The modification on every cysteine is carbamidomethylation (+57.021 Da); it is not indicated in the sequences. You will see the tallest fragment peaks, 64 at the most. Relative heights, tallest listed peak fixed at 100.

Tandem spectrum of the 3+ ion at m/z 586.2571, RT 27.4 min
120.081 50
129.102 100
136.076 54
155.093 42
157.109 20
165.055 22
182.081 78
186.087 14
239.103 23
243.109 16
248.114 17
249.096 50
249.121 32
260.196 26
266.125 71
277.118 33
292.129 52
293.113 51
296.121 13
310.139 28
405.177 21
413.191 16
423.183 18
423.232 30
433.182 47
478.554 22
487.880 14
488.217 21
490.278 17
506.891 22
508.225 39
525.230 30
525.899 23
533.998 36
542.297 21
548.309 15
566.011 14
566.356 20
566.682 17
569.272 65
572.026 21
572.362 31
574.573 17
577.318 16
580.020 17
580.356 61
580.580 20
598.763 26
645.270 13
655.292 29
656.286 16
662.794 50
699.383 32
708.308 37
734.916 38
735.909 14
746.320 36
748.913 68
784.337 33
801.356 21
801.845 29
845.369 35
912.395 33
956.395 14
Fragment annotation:
* 182.08 = y1
* 239.10 = y2
* 296.12 = y3
* 433.18 = y4
* 708.31 = y6
* 845.37 = y7
* 423.18 = y7 2+
* 746.32 = y13 2+
* 266.13 = b2
* 508.23 = b5
* 655.29 = b6
* 784.34 = b7
* 912.40 = b8
* 525.23 = b9 2+
* 598.76 = b10 2+
* 662.79 = b11 2+
* 956.40 = y8-NH3
* 801.36 = y14-H2O 2+
* 801.85 = y14-NH3 2+
* 248.11 = b2-H2O
* 249.10 = b2-NH3
* 580.58 = parent-NH3 3+
* 186.09 = int. QG
* 243.11 = int. QGG
* 249.12 = int. FE-CO
* 277.12 = int. FE
* 405.18 = int. QFE
* 413.19 = int. QHF
* 120.08 = imm F
* 136.08 = imm Y
What it could be:
* HQGGQFEQHFQHGGY (prob. 99%)
Modified residues: none; Formula: C78H101N25O23; Calculated monoisotopic mass: 1755.7502 Da; From protein: Protein FAM98A (FAM98A, Q8NCA5); Taxon: Homo sapiens; Observed mass: 1755.749 Da

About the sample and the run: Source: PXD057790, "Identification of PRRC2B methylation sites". The material is from Homo sapiens. The study asks whether arginines in the RG-rich regions of the human RNA-binding protein PRRC2B are methylated. HA-tagged PRRC2B was immunoprecipitated from transfected HEK 293T cells, digested with chymotrypsin and analysed by LC-MS/MS to map methylated arginines. Sample details: strain: HEK 293T; extract: chymotrypsin digest. The protein sample was treated with chymotrypsin for digestion. Fragmentation by HCD; spectra measured on Q Exactive.